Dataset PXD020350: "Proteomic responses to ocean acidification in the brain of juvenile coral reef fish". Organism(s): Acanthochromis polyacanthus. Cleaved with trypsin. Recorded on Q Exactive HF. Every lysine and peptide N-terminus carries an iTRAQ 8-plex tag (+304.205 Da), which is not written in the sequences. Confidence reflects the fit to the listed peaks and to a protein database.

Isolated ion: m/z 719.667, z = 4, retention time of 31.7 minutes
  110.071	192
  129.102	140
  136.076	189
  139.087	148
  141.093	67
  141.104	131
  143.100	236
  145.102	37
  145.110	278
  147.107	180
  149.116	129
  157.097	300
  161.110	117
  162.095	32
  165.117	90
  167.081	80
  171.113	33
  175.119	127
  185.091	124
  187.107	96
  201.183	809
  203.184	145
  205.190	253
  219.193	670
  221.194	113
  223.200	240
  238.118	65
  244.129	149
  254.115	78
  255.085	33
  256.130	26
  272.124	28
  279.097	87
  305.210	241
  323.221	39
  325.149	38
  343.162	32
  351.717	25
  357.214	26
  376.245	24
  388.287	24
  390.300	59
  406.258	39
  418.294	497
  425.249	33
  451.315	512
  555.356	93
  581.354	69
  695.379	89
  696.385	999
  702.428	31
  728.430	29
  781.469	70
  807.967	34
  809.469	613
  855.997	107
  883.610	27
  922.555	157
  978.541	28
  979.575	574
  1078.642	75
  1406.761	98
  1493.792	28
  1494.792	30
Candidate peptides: {"LYDILGVSPSASENELKK": 0.75, "LYDLLGVSPSASENELKK": 0.25}
Measured neutral mass: 2874.639 Da
Assigned peaks for the leading candidate: {"immonium Y": 136.076, "int(PSA-H2O)": 238.118, "int(GVS)": 244.129, "int(SPS-H2O)": 254.115, "int(PSA)": 256.130, "int(SPS)": 272.124, "tag ion": 305.210, "int(SPSA)": 343.162, "int(LGVS)": 357.214, "a1": 390.300, "b1": 418.294, "y1": 451.315, "b2": 581.354, "b3": 696.385, "y7²⁺": 728.430, "a4": 781.469, "b4": 809.469, "y10²⁺": 855.997, "y2": 883.610, "b5": 922.555, "b6": 979.575, "b7": 1078.642}